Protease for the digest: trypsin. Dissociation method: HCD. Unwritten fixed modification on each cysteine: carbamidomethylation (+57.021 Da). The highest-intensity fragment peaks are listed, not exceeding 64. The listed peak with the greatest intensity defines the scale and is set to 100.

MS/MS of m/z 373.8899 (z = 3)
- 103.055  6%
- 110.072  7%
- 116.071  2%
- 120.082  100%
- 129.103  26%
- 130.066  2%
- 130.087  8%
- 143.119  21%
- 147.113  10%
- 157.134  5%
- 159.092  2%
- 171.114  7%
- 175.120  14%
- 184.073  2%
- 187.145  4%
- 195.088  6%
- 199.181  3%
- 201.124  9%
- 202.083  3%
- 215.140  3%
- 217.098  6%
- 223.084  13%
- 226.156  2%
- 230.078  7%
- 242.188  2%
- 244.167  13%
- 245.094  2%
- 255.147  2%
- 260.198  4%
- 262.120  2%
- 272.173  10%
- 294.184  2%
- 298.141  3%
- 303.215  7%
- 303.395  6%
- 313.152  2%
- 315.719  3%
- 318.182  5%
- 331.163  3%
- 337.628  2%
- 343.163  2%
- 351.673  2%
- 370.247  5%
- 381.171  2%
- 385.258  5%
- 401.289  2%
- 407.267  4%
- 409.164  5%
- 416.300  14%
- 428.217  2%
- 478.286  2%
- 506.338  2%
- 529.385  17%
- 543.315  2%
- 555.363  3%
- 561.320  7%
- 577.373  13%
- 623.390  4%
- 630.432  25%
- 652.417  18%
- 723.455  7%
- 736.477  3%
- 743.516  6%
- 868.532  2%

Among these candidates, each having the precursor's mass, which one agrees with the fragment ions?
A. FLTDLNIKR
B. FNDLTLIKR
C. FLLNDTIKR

B, FNDLTLIKR.

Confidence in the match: 99%
Peak assignments: 120.082 F immonium, 630.432 y5, 529.385 y4, 416.300 y3, 175.120 y1, 303.215 y2, 743.516 y6, 315.719 y5^2, 343.163 internal-NDL, 478.286 y8-NH3^2, 262.120 b2, 245.094 b2-NH3
Probable second peptide in the scan: VGIKAPGIIPR, 3+, precursor 374.25. Ions: 272.173 y2, 385.258 y3, 555.363 y5, 623.390 b7, 652.417 y6, 723.455 y7, 736.477 b8